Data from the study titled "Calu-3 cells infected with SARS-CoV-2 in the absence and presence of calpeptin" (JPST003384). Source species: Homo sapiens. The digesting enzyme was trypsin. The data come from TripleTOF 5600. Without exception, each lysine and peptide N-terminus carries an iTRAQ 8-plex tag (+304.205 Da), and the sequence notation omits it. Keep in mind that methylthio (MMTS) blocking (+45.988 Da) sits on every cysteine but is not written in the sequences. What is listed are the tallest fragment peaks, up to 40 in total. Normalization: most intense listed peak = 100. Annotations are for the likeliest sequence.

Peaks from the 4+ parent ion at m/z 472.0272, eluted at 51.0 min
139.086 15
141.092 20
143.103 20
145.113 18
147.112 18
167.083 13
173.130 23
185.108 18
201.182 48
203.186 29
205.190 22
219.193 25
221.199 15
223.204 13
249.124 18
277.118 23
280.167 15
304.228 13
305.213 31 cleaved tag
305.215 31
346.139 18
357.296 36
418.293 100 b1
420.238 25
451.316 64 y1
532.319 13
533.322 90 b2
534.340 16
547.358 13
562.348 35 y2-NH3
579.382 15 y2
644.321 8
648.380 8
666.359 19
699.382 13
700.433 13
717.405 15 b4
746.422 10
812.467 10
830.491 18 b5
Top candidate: LDPSIFESLQK
Probability correct: 99%
Share of listed intensity explained: 38%
Bonds covered: 6 of 10
Protein: RuvB-like 1 (RUVBL1, Q9Y265)
Protein positions: 172-182
Taxon: Homo sapiens
Order not fixed by the main ion series: P3-S4, F6-L9